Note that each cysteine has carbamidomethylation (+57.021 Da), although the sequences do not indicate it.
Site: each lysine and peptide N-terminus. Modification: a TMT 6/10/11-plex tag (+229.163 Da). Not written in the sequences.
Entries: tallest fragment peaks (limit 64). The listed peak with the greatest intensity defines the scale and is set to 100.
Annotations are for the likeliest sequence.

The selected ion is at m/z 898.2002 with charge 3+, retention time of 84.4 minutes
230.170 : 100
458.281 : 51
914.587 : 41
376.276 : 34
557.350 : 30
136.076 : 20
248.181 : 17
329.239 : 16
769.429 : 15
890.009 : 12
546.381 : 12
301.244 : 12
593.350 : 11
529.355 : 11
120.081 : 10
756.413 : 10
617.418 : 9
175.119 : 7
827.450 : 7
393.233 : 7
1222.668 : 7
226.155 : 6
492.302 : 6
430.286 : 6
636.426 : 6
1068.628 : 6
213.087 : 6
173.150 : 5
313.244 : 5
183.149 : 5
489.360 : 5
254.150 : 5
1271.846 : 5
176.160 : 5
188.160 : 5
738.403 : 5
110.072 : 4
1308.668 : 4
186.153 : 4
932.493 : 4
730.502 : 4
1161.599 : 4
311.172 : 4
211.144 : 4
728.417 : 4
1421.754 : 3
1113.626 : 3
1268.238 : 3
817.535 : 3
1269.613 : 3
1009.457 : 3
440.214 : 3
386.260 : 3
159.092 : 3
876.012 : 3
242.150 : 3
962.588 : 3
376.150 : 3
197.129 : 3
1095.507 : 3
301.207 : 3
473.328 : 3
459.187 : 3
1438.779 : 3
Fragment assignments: 376.276: y1, 489.360: y2, 546.381: y3, 617.418: y4, 730.502: y5, 817.535: y6, 914.587: y7, 1271.846: y8, 636.426: y8^2, 962.588: y13^2, 1068.628: y15^2, 329.239: b1, 458.281: b2, 557.350: b3, 769.429: b5, 932.493: b6, 1161.599: b8, 1308.668: b9, 1421.754: b10, 890.009: b11^2, 301.244: a1, 430.286: a2, 529.355: a3, 197.129: VP internal, 213.087: PD internal, 242.150: LAG internal, 376.150: PDY internal, 120.081: imm(F), 136.076: imm(Y), 230.170: cleaved tag
Proposed peptide: VEVPDYTQFLKPSLAGIK
Est. probability: 0.99
Theoretical neutral mass: 2691.5820 Da
Precursor mass error: -1.2 ppm
Backbone bonds with an ion: 15 of 17
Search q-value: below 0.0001

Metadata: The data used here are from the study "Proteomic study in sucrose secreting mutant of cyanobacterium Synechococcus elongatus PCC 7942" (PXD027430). The sample was obtained from Synechococcus elongatus PCC 7942 = FACHB-805. Sample conditions: strain: PCC 7942. Peptides were produced with trypsin as the protease. Spectra from Q Exactive HF.